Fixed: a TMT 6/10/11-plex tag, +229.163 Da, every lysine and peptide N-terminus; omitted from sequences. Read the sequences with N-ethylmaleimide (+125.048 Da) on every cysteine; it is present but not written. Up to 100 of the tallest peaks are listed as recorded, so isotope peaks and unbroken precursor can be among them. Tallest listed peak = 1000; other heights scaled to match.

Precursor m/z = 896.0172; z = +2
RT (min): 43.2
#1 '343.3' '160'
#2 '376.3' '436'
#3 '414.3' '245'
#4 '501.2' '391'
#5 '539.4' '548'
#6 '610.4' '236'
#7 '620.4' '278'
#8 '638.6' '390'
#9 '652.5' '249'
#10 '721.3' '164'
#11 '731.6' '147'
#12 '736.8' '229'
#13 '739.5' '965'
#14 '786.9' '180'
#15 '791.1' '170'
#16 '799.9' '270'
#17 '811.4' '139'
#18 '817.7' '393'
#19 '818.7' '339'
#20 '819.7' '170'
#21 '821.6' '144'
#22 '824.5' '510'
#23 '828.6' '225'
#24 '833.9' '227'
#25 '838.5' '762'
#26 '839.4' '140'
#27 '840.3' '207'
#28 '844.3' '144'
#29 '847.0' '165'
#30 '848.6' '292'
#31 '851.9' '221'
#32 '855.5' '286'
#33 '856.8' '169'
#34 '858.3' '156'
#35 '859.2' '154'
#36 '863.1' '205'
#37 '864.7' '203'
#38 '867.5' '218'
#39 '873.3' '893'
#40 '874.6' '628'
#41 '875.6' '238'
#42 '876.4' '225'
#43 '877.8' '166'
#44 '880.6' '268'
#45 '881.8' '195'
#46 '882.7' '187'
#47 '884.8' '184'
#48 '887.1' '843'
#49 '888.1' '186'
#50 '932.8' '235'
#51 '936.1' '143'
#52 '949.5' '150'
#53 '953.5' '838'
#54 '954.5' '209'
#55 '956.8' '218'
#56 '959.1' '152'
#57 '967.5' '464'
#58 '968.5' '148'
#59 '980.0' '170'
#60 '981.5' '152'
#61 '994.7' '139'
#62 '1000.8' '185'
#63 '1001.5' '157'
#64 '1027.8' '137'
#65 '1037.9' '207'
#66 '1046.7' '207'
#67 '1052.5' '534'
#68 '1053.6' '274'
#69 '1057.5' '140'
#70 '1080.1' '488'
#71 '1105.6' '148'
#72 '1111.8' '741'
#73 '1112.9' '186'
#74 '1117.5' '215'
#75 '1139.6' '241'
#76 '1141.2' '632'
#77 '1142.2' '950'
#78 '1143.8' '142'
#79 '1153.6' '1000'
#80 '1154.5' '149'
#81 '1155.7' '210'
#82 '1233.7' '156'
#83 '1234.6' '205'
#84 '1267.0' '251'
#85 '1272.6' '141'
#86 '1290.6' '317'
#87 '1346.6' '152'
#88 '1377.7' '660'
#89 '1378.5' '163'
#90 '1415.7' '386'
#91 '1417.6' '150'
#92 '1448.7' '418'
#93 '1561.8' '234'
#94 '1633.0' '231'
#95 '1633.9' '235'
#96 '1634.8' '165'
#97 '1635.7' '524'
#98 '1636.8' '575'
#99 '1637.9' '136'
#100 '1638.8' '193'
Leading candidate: LASHWEVSLYK
Probability correct: 99%
Molecular formula: C79[13C]8H133N17[15N]2O21 | Calculated mass: 1790.0133 Da | Mass error: +3.7 ppm | Protein: Phosphatidylserine decarboxylase proenzyme, mitochondrial (Pisd, Q8BSF4) | Position in protein: 99-109 | Species: Mus musculus | Stretches of unproven order: none
Interpreted peaks: y1 376.3; y2 539.4; y3 652.5; y4 739.5; y5 838.5; y6 967.5; y7 1153.6; y8 1290.6; y9 1377.7; y10 1448.7; b1 343.3; b2 414.3; b3 501.2; b4 638.6; b5 824.5; b6 953.5; b7 1052.5; b8 1139.6; b10 1415.7; y6-H2O 949.5; y8-H2O 1272.6; b4-H2O 620.4; b9-H2O 1234.6; a4 610.4; precursor-H2O 2+ 887.1; y5 iso1 839.4; b6 iso1 954.5; y6 iso1 968.5; b7 iso1 1053.6; y7 iso1 1154.5; y9 iso1 1378.5

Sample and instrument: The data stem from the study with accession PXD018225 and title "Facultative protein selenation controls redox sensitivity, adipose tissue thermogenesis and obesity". organism=Mus musculus. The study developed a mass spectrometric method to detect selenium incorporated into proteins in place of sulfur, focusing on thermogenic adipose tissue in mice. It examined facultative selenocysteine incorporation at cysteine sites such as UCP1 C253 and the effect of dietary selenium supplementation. The digest was prepared with trypsin. Mass spectrometer: LTQ Orbitrap Velos. Fragmentation method: CID. Fragment m/z values are accurate only to about 0.5.